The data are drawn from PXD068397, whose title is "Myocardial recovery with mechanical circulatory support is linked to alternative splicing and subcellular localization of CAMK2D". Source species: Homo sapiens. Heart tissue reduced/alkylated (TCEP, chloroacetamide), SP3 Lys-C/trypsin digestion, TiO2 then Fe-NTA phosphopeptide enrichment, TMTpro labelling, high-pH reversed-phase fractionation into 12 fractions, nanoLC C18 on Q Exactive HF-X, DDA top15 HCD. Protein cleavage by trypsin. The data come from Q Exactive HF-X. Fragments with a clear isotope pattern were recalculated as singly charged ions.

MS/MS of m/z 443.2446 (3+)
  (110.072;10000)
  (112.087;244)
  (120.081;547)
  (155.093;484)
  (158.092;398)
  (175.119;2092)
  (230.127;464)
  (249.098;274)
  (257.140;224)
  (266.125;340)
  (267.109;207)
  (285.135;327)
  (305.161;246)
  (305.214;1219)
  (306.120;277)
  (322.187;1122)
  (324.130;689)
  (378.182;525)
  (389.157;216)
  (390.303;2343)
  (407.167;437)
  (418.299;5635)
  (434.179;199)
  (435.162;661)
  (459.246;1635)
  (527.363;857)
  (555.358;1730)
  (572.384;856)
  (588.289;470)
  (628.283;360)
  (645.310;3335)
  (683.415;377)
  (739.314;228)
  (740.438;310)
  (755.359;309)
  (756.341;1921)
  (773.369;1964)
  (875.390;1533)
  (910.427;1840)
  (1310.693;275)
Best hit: (+304.21)-IHQGEHFR
Chance of being right: 0.99
Close rivals: nothing close
Modifications: a TMTpro tag on the N-terminus; Theoretical neutral mass: 1326.7118 Da; Error: +0.2 ppm; Matched intensity: 90%; Bonds covered: 7 of 7; Stretches of unproven order: none
Assignments: 175.119 -> y1, 322.187 -> y2, 459.246 -> y3, 230.127 -> y3^2, 588.289 -> y4, 645.310 -> y5, 773.369 -> y6, 910.427 -> y7, 418.299 -> b1, 555.358 -> b2, 683.415 -> b3, 740.438 -> b4, 158.092 -> y1-NH3, 305.161 -> y2-NH3, 628.283 -> y5-NH3, 755.359 -> y6-H2O, 756.341 -> y6-NH3, 378.182 -> y6-H2O^2, 390.303 -> a1, 527.363 -> a2, 249.098 -> internal EH-H2O, 257.140 -> internal HF-CO, 266.125 -> internal HQ, 267.109 -> internal EH, 285.135 -> internal HF, 306.120 -> internal GEH-H2O, 324.130 -> internal GEH, 110.072 -> immonium H, 112.087 -> immonium R-NH3, 120.081 -> immonium F, 305.214 -> intact tag